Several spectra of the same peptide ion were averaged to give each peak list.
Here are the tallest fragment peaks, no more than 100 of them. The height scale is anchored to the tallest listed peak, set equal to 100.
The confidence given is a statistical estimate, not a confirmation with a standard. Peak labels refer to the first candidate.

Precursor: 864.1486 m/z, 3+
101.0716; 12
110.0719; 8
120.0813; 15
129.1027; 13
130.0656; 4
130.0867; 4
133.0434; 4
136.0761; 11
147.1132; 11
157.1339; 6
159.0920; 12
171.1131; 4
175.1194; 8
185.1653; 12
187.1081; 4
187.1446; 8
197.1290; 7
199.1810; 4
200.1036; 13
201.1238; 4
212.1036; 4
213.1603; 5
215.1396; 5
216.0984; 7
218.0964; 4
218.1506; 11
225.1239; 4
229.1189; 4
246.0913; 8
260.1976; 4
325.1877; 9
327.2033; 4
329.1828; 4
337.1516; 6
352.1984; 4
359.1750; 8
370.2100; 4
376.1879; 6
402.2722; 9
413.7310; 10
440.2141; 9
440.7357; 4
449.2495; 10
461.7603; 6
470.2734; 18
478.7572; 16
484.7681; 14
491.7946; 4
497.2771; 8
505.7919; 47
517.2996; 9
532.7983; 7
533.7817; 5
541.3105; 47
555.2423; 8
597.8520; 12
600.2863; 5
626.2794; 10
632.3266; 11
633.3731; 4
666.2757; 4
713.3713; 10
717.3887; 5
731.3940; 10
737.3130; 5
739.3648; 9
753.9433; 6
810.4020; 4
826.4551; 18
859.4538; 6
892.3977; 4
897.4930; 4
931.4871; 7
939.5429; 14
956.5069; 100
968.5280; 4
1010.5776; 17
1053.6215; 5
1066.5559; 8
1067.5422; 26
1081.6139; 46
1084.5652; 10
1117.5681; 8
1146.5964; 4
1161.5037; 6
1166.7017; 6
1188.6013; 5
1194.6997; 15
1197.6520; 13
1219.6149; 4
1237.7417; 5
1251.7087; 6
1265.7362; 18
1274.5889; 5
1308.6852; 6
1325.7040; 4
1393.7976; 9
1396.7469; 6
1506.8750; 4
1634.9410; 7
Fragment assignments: 147.11: y1 +K; 218.15: y2 +A; 402.27: y4 +AI; 517.30: y5 +D; 632.33: y6 +D; 731.39: y7 +V; 859.45: y8 +Q; 956.51: y9 +P; 478.76: y9++; 1084.57: y10 +Q; 1197.65: y11 +L; 1325.70: y12 +Q; 1396.75: y13 +A; 600.29: b5; 713.37: b6 +I; 826.46: b7 +L; 413.73: b7++; 939.54: b8 +L; 470.27: b8++; 1010.58: b9 +A; 505.79: b9++; 1081.61: b10 +A; 541.31: b10++; 1194.70: b11 +L; 597.85: b11++; 1265.74: b12 +A; 633.37: b12++; 1393.80: b13 +Q; 1506.88: b14 +L; 753.94: b14++; 1634.94: b15 +Q; 129.10: y1-H2O; 130.09: y1-NH3; 201.12: y2-NH3; 1066.56: y10-H2O; 1067.54: y10-NH3; 533.78: y10-H2O++; 1308.69: y12-NH3; 461.76: b8-NH3++; 497.28: b9-NH3++; 532.80: b10-NH3++; 1053.62: a10; 1166.70: a11; 1237.74: a12; 200.10: internal AQ; 325.19: internal PQV; 327.20: internal AALA; 370.21: internal QLQ; 440.21: internal PQVD; 555.24: internal PQVDD; 626.28: internal PQVDDA; 101.07: immonium Q
ID: SRNNQILLAALAQLQPQVDDAIAK
Estimated confidence: confident, 99%
Formula: C112H192N34O36; Cleavages seen: 18 of 23

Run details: The sample originates from Escherichia coli. The data were collected using HCD fragmentation.